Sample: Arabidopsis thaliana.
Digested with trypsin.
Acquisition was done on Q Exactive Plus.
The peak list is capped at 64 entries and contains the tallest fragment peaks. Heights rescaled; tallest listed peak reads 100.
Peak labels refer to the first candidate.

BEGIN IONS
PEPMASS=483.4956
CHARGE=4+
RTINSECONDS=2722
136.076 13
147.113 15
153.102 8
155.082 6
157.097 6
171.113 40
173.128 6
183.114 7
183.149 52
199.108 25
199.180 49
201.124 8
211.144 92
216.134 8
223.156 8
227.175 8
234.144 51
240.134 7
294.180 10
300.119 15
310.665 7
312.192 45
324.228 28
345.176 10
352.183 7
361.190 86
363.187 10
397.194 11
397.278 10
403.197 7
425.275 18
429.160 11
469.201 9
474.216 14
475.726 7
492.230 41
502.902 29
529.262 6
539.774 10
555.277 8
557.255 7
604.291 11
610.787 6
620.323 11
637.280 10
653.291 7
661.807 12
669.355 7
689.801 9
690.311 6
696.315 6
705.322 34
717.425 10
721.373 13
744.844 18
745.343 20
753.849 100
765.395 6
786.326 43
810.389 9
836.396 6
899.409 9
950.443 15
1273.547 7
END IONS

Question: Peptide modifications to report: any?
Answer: No modification to report.

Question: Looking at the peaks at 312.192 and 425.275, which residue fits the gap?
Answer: A residue mass of 113.084, that of leucine or isoleucine (L/I), matches the observed gap of 113.083.

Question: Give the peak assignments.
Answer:
- y13++, 753.849
- internal PL, 211.144
- y6++, 361.190
- internal PL-CO, 183.149
- y2+, 234.144
- internal LI-CO, 199.180
- b3+, 312.192
- y4+, 492.230
- a2+, 171.113
- y12++, 705.322
- y13+++, 502.902
- internal PLI, 324.228
- b2+, 199.108
- y13-NH3++, 745.343
- b4+, 425.275
- y13-H2O++, 744.844
- y1+, 147.113
- y8+, 950.443
- internal PSD, 300.119
- y4-H2O+, 474.216
- y6+, 721.373
- y11++, 661.807
- y10++, 604.291
- internal PSDE, 429.160
- y5+, 620.323
- a4+, 397.278
- y3+, 363.187
- y3-H2O+, 345.176
- b3-H2O+, 294.180
- y9++, 539.774
- y14++, 810.389
- y2-H2O+, 216.134
- internal LI, 227.175
- y11-NH3++, 653.291
- internal PSDEK, 557.255
- y10+++, 403.197
- y6-H2O++, 352.183
- y8++, 475.726
- y5++, 310.665
- y12-H2O++, 696.315
- y7+, 836.396

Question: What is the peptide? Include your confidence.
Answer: TPLIPSDEKNDTKEESK
Posterior probability: 99%

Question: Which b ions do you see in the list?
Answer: b2, b3 and b4.

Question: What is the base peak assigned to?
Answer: m/z 753.849 is y13++: the last 13 residues (PSDEKNDTKEESK), charge 2+.